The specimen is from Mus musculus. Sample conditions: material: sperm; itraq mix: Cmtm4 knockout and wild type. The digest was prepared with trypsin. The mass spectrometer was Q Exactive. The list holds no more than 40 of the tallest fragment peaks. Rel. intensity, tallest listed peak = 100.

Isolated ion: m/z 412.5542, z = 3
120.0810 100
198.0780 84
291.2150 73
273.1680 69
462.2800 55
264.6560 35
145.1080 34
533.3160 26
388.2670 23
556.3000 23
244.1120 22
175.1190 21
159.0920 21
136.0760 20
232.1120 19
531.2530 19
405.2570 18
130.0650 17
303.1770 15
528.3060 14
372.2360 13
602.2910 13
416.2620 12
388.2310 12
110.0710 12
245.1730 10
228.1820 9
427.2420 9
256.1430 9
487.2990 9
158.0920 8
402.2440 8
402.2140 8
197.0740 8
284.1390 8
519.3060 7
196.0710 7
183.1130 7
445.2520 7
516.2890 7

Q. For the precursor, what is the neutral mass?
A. The expression (m/z − 1.00728) × 3 evaluates to 1234.641 Da.

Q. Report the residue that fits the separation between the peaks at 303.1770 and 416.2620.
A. That is a gap of 113.0850, so it matches leucine or isoleucine (L/I) (residue mass 113.0841).

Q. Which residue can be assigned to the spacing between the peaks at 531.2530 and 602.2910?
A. The two peaks differ by 71.0380; this matches alanine (A), residue mass 71.0371.

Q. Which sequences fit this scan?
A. [+144.1021]-GEAEAFAIGAR
Reliability: firm

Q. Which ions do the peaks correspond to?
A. 175.1190 = y1, 303.1770 = y3, 416.2620 = y4, 487.2990 = y5, 402.2140 = b3, 531.2530 = b4, 602.2910 = b5, 158.0920 = y1-NH3, 120.0810 = F immonium, 145.1080 = tag ion

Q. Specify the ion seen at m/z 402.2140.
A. The peak at m/z 402.2140 belongs to b3, i.e. the first 3 residues (GEA), charge 1+.